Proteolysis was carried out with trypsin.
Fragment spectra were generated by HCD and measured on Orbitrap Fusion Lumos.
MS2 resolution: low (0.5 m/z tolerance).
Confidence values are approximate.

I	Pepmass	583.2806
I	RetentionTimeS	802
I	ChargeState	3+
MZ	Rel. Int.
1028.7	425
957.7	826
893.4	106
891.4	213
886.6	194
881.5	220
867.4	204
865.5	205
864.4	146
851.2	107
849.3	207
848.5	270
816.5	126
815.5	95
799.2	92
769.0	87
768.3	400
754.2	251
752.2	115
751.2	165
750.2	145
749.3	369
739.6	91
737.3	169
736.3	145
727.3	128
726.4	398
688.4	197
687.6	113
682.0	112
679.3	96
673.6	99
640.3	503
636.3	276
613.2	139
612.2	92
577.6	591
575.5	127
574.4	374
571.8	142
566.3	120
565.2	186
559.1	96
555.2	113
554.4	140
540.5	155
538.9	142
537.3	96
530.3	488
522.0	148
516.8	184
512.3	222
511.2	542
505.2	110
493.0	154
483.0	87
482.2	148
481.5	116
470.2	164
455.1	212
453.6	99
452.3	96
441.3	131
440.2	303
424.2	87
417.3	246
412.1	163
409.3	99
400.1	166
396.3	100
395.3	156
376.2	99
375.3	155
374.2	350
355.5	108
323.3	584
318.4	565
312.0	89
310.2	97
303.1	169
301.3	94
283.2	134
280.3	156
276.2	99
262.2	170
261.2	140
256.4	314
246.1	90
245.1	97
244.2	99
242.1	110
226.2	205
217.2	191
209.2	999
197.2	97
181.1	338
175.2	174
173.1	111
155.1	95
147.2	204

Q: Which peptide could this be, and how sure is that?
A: EAANHC(cam)ALLQEHAQR - 0.99

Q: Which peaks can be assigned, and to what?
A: 173.1 is a2+ | 175.2 is y1+ | 262.2 is b5++ | 303.1 is y2+ | 374.2 is y3+ | 505.2 is b5-H2O+ | 511.2 is y4+ | 512.3 is y4+ isotope | 577.6 is p-H2O+++ | 613.2 is y10++ | 640.3 is y5+ | 682.0 is y11++ | 754.2 is b7+ | 768.3 is y6+ | 867.4 is b8+ | 881.5 is y7+

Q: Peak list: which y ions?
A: y1, y2, y3, y4, y5, y6, y7, y10 and y11.

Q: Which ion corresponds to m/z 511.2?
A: The signal at m/z 511.2 corresponds to y4+, namely the last 4 residues (HAQR), charge 1+.

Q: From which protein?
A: KICSTOR complex protein SZT2 (SZT2, Q5T011, Homo sapiens), residues 1288 to 1302.